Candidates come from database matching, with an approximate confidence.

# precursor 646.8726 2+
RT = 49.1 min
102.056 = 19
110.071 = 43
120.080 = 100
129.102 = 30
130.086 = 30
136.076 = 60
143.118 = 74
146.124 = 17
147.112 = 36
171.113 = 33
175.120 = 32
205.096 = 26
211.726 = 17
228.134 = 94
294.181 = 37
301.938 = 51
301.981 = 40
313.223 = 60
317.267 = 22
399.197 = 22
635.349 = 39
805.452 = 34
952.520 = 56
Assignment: LGGIFGIGGGAVFK [secure, 99%]
Modifications: none; Chemical formula: C62H97N15O15; Theoretical neutral mass: 1291.7289 Da; Precursor mass error: +1.4 ppm; Intensity explained: 61%; From protein: Hordoindoline-B2 (HINB-2, Q9LEH8); Species: Hordeum vulgare
Peak annotations:
immonium F	120.080
y_1-H2O	129.102
y_1-NH3	130.086
a_2	143.118
y_1	147.112
b_2	171.113
FG internal	205.096
b_3	228.134
y_2	294.181
y_7	635.349
y_9	805.452
y_10	952.520

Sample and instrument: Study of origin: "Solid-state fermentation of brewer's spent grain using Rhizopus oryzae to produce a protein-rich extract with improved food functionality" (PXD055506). The study covers Hordeum vulgare and Rhizopus arrhizus. Conditions of this sample: treatment: solid-state fermentation with Rhizopus oryzae. Protein cleavage by trypsin. Fragmentation was carried out by HCD, with Q Exactive HF as the instrument.